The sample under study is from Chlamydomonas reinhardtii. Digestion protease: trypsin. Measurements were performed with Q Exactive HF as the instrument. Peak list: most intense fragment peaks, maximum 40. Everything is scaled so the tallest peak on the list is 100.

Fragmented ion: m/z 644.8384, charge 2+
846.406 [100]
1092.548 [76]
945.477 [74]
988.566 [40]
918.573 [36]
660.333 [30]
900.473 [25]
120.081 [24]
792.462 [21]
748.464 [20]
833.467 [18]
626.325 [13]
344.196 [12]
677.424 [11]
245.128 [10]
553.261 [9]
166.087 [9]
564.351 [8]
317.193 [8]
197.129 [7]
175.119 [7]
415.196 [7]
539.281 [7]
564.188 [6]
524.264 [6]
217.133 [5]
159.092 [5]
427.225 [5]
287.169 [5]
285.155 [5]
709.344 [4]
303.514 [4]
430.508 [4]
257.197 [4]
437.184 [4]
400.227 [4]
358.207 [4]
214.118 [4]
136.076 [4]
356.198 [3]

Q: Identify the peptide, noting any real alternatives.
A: VPFVWVEDAAR
Confidence: almost certain

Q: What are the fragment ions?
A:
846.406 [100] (y(7))
1092.548 [76] (y(9))
945.477 [74] (y(8))
988.566 [40] (unknown)
918.573 [36] (unknown)
660.333 [30] (y(6))
900.473 [25] (unknown)
120.081 [24] (immonium F)
792.462 [21] (unknown)
748.464 [20] (unknown)
833.467 [18] (unknown)
626.325 [13] (unknown)
344.196 [12] (b(3))
677.424 [11] (unknown)
245.128 [10] (int. PF)
553.261 [9] (unknown)
166.087 [9] (unknown)
564.351 [8] (unknown)
317.193 [8] (y(3))
197.129 [7] (b(2))
175.119 [7] (y(1))
415.196 [7] (y(4)-NH3)
539.281 [7] (unknown)
564.188 [6] (unknown)
524.264 [6] (unknown)
217.133 [5] (int. PF-CO)
159.092 [5] (immonium W)
427.225 [5] (unknown)
287.169 [5] (unknown)
285.155 [5] (unknown)
709.344 [4] (unknown)
303.514 [4] (unknown)
430.508 [4] (unknown)
257.197 [4] (unknown)
437.184 [4] (unknown)
400.227 [4] (unknown)
358.207 [4] (unknown)
214.118 [4] (unknown)
136.076 [4] (unknown)
356.198 [3] (unknown)

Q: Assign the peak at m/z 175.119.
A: Peak m/z 175.119 -> y(1): the last residue (R), charge 1+.

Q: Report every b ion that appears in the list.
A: b2 and b3.